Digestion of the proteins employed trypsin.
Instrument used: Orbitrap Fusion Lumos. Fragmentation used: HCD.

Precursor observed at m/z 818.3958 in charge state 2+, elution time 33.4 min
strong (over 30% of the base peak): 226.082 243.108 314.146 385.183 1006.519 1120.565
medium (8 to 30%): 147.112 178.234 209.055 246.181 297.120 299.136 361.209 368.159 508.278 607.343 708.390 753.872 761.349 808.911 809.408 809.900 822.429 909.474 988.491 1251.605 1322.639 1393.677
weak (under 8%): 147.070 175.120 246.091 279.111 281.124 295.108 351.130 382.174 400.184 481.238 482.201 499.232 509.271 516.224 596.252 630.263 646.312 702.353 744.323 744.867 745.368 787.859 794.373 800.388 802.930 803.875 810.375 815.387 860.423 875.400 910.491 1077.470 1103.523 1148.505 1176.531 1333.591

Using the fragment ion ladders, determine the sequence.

The uncharged mass of the precursor at m/z 818.3958 (2+) is 1634.777 Da.

y ions in order from the C-terminus, measured from water plus a proton (19.018):
y1 147.112: +128.094 = K
y2 246.181: +99.069 = V
y3 361.209: +115.028 = D
y4 508.278: +147.069 = F
y5 607.343: +99.065 = V
y6 708.390: +101.047 = T
y7 822.429: +114.039 = N
y8 909.474: +87.045 = S
y9 1006.519: +97.045 = P
y10 1120.565: +114.046 = N
y11 1251.605: +131.040 = M
y12 1322.639: +71.034 = A
y13 1393.677: +71.038 = A
Subtracting the last y ion from MH+: 242.11 = possibly E + L/I, or N + Q

Take a proton (1.007) as the start and read the b series from the N-terminus:
b2 243.108: +242.101 = possibly N + Q
b3 314.146: +71.038 = A
b4 385.183: +71.037 = A
b5 516.224: +131.041 = M
b6 630.263: +114.039 = N

Putting the steps together: {242.101}AAMNPSNTVFDVK. This is not a full sequence.

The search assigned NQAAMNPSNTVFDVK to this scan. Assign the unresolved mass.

NQ accounts for the 242.101 gap (calc. 242.102).
Its calculated mass is 1634.772 Da, and the precursor gives 1634.777.

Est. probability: 99%
Peak annotations: y1 = 147.112 | b2-NH3 = 226.082 | b2 = 243.108 | int MN = 246.091 | y2 = 246.181 | int NPS-H2O = 281.124 | b3-NH3 = 297.120 | int NPS = 299.136 | b3 = 314.146 | y3 = 361.209 | b4-NH3 = 368.159 | b4 = 385.183 | int PSNT = 400.184 | y4 = 508.278 | b5 = 516.224 | y5 = 607.343 | b6 = 630.263 | y6 = 708.390 | y7 = 822.429 | y8 = 909.474 | y9 = 1006.519 | y10-NH3 = 1103.523 | y10 = 1120.565 | y11 = 1251.605 | y12 = 1322.639 | y13 = 1393.677